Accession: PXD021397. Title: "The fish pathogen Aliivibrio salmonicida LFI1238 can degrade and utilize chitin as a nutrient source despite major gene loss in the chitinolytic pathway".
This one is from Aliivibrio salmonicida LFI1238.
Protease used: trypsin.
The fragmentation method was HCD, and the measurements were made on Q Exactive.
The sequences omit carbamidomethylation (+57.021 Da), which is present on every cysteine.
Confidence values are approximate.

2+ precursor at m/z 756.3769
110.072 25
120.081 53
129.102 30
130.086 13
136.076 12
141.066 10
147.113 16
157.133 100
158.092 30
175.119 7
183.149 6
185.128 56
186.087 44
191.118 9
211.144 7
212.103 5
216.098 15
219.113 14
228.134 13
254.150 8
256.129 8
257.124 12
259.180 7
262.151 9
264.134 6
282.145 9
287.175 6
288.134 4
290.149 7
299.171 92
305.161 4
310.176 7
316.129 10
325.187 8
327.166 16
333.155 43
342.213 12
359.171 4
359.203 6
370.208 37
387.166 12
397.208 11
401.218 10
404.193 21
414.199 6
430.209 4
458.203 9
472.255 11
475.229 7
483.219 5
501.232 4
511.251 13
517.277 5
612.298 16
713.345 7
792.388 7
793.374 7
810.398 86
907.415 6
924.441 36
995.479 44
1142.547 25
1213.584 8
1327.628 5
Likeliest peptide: AINAFANPTTNSYK
Estimated probability: 99%
Share of listed intensity explained: 81%
Backbone bonds with an ion: 12 of 13
Protein: Glutamine synthetase (glnA, B6EGQ9)
Organism: Aliivibrio salmonicida
Stretches of unproven order: A1-I2
Peak assignments:
110.072 25 unknown
120.081 53 Imm-F
129.102 30 y1-H2O
130.086 13 y1-NH3
136.076 12 Imm-Y
141.066 10 unknown
147.113 16 y1
157.133 100 a2
158.092 30 int NA-CO
175.119 7 unknown
183.149 6 unknown
185.128 56 b2
186.087 44 int NA
191.118 9 int AF-CO
211.144 7 unknown
212.103 5 int NP
216.098 15 int TN
219.113 14 int AF
228.134 13 int IN
254.150 8 unknown
256.129 8 unknown
257.124 12 unknown
259.180 7 unknown
262.151 9 unknown
264.134 6 unknown
282.145 9 b3-NH3
287.175 6 unknown
288.134 4 unknown
290.149 7 int AFA
299.171 92 b3
305.161 4 unknown
310.176 7 y2
316.129 10 unknown
325.187 8 unknown
327.166 16 unknown
333.155 43 int NAF
342.213 12 a4
359.171 4 unknown
359.203 6 unknown
370.208 37 b4
387.166 12 unknown
397.208 11 y3
401.218 10 unknown
404.193 21 int NAFA
414.199 6 int NPTT
430.209 4 int FANP
458.203 9 unknown
472.255 11 unknown
475.229 7 unknown
483.219 5 unknown
501.232 4 int PTTNS
511.251 13 y4
517.277 5 b5
612.298 16 y5
713.345 7 y6
792.388 7 y7-H2O
793.374 7 y7-NH3
810.398 86 y7
907.415 6 y8-NH3
924.441 36 y8
995.479 44 y9
1142.547 25 y10
1213.584 8 y11
1327.628 5 y12